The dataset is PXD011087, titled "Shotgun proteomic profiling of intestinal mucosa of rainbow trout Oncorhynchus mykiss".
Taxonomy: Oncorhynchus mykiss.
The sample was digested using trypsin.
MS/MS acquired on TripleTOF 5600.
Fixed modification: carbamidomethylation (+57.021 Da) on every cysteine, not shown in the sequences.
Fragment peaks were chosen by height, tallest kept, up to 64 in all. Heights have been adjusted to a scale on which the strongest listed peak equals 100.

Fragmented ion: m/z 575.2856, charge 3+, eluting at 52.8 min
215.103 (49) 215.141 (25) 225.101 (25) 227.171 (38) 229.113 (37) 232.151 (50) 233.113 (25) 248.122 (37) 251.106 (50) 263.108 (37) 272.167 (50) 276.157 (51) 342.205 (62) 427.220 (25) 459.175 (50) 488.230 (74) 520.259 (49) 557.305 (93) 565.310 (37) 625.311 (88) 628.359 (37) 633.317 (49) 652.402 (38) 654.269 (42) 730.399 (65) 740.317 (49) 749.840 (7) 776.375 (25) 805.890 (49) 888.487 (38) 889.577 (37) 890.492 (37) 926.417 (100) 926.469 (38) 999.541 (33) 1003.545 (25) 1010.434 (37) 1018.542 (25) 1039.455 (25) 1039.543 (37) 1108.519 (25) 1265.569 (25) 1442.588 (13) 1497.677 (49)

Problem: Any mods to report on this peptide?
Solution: No reportable modification.

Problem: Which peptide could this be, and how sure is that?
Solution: LLDVEDISVDHPDEK - 99%

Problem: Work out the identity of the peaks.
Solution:
926.417 → y8
488.230 → y4
342.205 → b3
276.157 → y2
459.175 → internal-DVED
520.259 → y9^2
740.317 → y6
805.890 → y14^2
1497.677 → y13
1265.569 → y11-18

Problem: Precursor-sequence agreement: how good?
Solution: Compared with the calculated m/z (575.2843), the error amounts to +2.2 ppm.

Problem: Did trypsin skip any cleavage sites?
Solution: No missed sites.

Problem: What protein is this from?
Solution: Spectrin beta chain (SPTBN1, A0A8C7V6N4), residues 269 to 283 (shared; other genes: 3).

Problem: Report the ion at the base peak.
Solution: m/z: 926.417 | Ion: y8 | Description: the last 8 residues (SVDHPDEK), charge 1+